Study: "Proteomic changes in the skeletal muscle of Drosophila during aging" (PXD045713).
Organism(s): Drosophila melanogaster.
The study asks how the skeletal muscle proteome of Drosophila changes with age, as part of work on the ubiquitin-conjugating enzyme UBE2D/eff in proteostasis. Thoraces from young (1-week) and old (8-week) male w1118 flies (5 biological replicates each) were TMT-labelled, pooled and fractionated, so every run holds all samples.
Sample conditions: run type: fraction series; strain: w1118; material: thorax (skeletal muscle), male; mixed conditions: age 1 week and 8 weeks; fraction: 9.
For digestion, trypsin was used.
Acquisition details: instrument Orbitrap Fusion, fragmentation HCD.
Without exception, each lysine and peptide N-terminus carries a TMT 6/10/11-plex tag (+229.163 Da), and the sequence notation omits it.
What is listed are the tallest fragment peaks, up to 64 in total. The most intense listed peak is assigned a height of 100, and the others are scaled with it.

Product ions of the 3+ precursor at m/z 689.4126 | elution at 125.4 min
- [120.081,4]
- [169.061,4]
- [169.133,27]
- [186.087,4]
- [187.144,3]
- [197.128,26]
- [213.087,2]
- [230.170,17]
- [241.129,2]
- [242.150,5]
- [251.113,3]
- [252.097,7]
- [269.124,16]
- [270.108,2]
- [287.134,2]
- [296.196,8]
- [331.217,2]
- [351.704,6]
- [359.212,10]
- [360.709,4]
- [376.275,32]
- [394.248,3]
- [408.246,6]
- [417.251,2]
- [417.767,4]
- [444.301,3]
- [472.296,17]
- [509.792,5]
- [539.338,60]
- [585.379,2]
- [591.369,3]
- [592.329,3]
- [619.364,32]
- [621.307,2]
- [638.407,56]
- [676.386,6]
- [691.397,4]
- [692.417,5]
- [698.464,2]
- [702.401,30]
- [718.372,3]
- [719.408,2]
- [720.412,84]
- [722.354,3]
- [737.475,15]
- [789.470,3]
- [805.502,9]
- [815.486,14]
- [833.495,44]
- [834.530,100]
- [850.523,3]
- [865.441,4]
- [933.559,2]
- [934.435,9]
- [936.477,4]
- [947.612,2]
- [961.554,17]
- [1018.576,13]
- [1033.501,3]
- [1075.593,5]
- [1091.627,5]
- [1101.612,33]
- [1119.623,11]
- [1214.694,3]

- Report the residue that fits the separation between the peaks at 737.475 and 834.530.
  Subtraction gives 97.055, which matches the residue mass of proline (P) (97.053).

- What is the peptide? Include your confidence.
  ELFTIQGTIPVVYK
Estimated probability: 0.99

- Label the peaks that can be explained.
  y5 = 834.530, b4 = 720.412, y2 = 539.338, y3 = 638.407, b5 = 833.495, b8-H2O = 1101.612, y1 = 376.275, b3 = 619.364, b4-H2O = 702.401, int PV-CO = 169.133, int PV = 197.128, whole tag = 230.170, b2 = 472.296, b6 = 961.554, int QGT-H2O = 269.124, y4 = 737.475, b5-H2O = 815.486, b7 = 1018.576, b8 = 1119.623, b1 = 359.212, a5 = 805.502, int PVV = 296.196, a8 = 1091.627, a4 = 692.417, int IQ = 242.150, int QG = 186.087, y5²⁺ = 417.767, immonium F = 120.081, a2 = 444.301, a3 = 591.369, b9-H2O = 1214.694, int QGT = 287.134, a1 = 331.217, a6 = 933.559, y6 = 947.612

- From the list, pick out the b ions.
  b1, b2, b3, b4, b5, b6, b7 and b8.

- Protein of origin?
  Tumor suppressor protein 101 (TSG101, Q9VVA7), residues 52 to 65.

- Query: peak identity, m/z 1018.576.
  m/z: 1018.576 | Ion: b7 | Description: the first 7 residues (ELFTIQG), charge 1+

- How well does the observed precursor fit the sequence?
  The calculated m/z is 689.4149, so the error is -3.4 ppm.